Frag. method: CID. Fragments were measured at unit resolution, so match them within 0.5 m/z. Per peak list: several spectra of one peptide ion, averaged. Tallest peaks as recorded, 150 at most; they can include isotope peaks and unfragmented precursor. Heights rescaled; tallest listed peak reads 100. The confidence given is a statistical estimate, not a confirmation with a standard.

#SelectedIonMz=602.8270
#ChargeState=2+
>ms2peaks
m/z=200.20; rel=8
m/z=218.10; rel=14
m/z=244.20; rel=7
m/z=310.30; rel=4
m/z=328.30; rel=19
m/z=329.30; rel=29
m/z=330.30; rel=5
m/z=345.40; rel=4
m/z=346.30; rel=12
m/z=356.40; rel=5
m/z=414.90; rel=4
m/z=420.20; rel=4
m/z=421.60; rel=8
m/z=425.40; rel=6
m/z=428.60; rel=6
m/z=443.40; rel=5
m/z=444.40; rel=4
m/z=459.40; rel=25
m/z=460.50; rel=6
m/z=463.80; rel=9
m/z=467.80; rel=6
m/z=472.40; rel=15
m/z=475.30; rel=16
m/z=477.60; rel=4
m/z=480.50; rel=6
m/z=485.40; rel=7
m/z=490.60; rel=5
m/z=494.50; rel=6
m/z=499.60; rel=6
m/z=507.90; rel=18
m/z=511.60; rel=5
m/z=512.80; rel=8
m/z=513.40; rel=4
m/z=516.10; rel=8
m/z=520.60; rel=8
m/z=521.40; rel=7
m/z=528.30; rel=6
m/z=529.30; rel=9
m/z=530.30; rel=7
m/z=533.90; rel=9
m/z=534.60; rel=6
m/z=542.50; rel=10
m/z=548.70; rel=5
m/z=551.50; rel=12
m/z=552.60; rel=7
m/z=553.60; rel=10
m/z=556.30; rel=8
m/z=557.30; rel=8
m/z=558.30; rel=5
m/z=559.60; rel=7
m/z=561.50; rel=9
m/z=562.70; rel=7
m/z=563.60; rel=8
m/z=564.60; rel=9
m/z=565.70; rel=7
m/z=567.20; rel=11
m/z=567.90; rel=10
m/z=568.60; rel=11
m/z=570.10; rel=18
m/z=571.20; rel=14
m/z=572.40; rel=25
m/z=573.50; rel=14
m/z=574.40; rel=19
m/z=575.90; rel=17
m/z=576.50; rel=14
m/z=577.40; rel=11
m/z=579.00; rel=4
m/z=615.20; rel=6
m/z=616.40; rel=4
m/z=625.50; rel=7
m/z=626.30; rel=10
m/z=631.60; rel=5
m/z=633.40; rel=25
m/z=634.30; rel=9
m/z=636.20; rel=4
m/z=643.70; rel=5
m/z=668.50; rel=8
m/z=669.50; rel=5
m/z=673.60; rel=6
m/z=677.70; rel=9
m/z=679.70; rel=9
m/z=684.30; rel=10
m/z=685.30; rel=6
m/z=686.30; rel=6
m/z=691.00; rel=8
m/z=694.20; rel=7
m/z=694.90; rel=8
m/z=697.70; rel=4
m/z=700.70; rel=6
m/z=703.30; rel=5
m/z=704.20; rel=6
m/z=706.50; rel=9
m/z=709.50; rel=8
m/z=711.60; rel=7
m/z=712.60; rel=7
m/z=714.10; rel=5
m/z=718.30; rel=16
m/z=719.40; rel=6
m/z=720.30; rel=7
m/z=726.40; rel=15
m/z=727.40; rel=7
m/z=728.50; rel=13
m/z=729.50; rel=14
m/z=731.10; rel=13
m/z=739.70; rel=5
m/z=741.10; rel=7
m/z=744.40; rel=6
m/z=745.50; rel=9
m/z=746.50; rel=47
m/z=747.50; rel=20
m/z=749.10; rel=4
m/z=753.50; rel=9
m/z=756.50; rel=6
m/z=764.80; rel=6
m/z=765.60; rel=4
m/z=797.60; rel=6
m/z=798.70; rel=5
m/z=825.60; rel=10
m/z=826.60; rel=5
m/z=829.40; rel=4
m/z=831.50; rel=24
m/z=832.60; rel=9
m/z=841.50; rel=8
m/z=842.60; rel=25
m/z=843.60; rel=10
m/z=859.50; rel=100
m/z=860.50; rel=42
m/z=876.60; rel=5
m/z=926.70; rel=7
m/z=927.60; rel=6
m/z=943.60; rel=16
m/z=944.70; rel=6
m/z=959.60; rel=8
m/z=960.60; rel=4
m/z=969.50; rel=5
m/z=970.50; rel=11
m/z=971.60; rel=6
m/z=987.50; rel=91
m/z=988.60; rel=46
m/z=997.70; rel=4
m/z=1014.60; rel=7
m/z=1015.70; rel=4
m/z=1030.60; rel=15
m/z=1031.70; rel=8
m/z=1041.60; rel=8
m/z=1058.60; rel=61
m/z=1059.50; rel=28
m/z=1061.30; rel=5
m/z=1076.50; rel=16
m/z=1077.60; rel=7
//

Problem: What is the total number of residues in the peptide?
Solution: It has 11 residues.

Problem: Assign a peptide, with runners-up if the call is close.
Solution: CSATNRIIQAK, probability 0.99

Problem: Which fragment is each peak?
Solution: 218.10 y2, 346.30 y3, 459.40 y4, 572.40 y5, 728.50 y6, 842.60 y7, 943.60 y8, 472.40 y8++, 1014.60 y9, 507.90 y9++, 551.50 y10++, 633.40 b6, 746.50 b7, 859.50 b8, 987.50 b9, 1058.60 b10, 200.20 y2-H2O, 328.30 y3-H2O, 244.20 b3-H2O, 841.50 b8-H2O, 969.50 b9-H2O, 970.50 b9-NH3, 1041.60 b10-NH3, 460.50 y4 M+1, 634.30 b6 M+1, 747.50 b7 M+1, 843.60 y7 M+1, 860.50 b8 M+1, 944.70 y8 M+1, 971.60 b9-NH3 M+1, 988.60 b9 M+1, 1015.70 y9 M+1, 1059.50 b10 M+1